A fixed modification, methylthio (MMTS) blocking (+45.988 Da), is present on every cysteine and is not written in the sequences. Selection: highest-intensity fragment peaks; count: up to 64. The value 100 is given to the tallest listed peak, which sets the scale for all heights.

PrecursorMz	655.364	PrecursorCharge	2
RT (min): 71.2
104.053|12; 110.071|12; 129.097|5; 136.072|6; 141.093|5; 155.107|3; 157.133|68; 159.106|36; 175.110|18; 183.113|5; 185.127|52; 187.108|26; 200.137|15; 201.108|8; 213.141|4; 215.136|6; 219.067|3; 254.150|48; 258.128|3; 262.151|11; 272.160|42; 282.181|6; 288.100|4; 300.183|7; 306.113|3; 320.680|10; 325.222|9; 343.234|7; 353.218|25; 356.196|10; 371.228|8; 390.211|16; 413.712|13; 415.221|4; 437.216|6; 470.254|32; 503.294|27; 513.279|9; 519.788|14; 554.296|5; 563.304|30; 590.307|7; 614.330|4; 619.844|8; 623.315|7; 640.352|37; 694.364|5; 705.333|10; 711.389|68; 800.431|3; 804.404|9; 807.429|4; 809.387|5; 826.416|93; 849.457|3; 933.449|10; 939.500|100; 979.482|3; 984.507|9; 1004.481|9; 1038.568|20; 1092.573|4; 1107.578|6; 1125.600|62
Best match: ALSVLDAHLQSR (99%)
Mods: none; Theoretical neutral mass: 1308.7150 Da; Intensity explained: 76%; Cleavages seen: 10 of 11
Ions assigned:
110.07: H immonium
157.13: a2
185.13: b2
187.11: int SV
254.15: b3-H2O
262.15: y2
272.16: b3
343.23: a4
353.22: b4-H2O
356.20: y6++
371.23: b4
390.21: y3
413.71: y7++
415.22: int SVLD
437.22: int LDAH
470.25: y8++
503.29: y4
519.79: y9++
554.30: y10-H2O++
563.30: y10++
619.84: y11++
640.35: y5
694.36: y6-NH3
711.39: y6
807.43: b8
809.39: y7-NH3
826.42: y7
939.50: y8
1038.57: y9
1125.60: y10

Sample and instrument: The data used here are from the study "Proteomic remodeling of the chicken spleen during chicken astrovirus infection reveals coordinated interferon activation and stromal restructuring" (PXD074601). The sample is from Gallus gallus. Conditions of this sample: strain: specific-pathogen-free White Leghorn; material: spleen; time: 4 days post-infection. The peptides result from digestion with trypsin. Mass spectrometer: Q Exactive.